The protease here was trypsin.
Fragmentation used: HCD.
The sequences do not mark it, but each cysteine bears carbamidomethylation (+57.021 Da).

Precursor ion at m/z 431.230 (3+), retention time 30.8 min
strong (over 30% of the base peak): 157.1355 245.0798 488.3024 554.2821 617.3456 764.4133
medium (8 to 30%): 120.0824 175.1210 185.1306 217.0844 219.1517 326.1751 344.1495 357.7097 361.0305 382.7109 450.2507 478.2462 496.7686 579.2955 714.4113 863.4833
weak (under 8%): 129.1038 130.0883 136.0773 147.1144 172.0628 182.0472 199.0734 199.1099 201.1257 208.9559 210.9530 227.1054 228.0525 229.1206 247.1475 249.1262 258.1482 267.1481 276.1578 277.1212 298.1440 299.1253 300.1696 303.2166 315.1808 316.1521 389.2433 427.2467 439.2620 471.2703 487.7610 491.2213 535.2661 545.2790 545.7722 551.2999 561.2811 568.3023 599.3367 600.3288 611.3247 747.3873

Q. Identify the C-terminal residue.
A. Arginine, R.

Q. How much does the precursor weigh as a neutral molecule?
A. Taking the proton mass 1.00728 off the m/z and then multiplying by 3 gives 1290.668 Da.

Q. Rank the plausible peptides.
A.
1. AIDEVFEGQKR [99%]

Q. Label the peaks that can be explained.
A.
120.0824 F immonium
157.1355 a2
175.1210 y1
185.1306 b2
201.1257 ID-CO internal
217.0844 DE-CO internal
219.1517 VF-CO internal
229.1206 ID internal
245.0798 DE internal
247.1475 VF internal
249.1262 FE-CO internal
277.1212 FE internal
300.1696 y5-H2O 2+
303.2166 y2
344.1495 DEV internal
382.7109 y6 2+
471.2703 y4-NH3
487.7610 y8-H2O 2+
488.3024 y4
491.2213 DEVF internal
496.7686 y8 2+
545.2790 y9-H2O 2+
545.7722 y9-NH3 2+
554.2821 y9 2+
599.3367 y5-H2O
617.3456 y5
747.3873 y6-NH3
764.4133 y6
863.4833 y7

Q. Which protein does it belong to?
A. Ciliary microtubule inner protein 4 (CIMIP4, O43247), residues 167 to 177.